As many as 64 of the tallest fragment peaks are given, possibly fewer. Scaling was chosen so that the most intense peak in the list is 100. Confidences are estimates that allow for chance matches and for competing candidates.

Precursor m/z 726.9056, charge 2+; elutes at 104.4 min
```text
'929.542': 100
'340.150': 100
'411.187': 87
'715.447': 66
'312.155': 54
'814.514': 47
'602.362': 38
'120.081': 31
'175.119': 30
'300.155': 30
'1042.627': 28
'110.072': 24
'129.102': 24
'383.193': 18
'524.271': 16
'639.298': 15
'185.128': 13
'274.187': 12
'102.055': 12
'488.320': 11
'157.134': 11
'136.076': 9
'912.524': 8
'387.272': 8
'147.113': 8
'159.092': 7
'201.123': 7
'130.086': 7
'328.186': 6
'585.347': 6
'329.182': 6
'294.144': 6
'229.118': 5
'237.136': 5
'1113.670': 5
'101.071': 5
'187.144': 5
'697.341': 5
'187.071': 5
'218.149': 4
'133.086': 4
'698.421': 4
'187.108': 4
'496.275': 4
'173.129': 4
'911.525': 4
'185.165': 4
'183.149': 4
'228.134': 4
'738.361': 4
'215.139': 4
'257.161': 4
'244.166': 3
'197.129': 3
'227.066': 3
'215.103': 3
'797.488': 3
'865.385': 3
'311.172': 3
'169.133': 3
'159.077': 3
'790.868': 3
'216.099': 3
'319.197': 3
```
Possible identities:
#1 Q[-17.0265]DIALDVLNTIVR - moderate
Peak assignments:
| m/z | ion |
|---|---|
| 175.119 | y1 |
| 274.187 | y2 |
| 387.272 | y3 |
| 488.320 | y4 |
| 602.362 | y5 |
| 715.447 | y6 |
| 814.514 | y7 |
| 929.542 | y8 |
| 1042.627 | y9 |
| 1113.670 | y10 |
| 227.066 | b2 |
| 340.150 | b3 |
| 411.187 | b4 |
| 524.271 | b5 |
| 639.298 | b6 |
| 738.361 | b7 |
| 257.161 | y2-NH3 |
| 698.421 | y6-NH3 |
| 797.488 | y7-NH3 |
| 911.525 | y8-H2O |
| 312.155 | a3 |
| 383.193 | a4 |
| 496.275 | a5 |
| 157.134 | int(IA-CO) |
| 185.128 | int(IA) |
| 187.108 | int(DV-CO) |
| 187.144 | int(TI-CO) |
| 197.129 | int(TI-H2O) |
| 201.123 | int(DI-CO) |
| 215.103 | int(DV) |
| 215.139 | int(TI) |
| 216.099 | int(NT) |
| 228.134 | int(LN) |
| 229.118 | int(DI) |
| 300.155 | int(DIA) |
| 311.172 | int(LNT-H2O) |
| 328.186 | int(LDV) |
| 329.182 | int(LNT) |

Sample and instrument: organism=Drosophila melanogaster. enzyme=trypsin. Spectra were acquired by HCD fragmentation; the instrument was Q Exactive.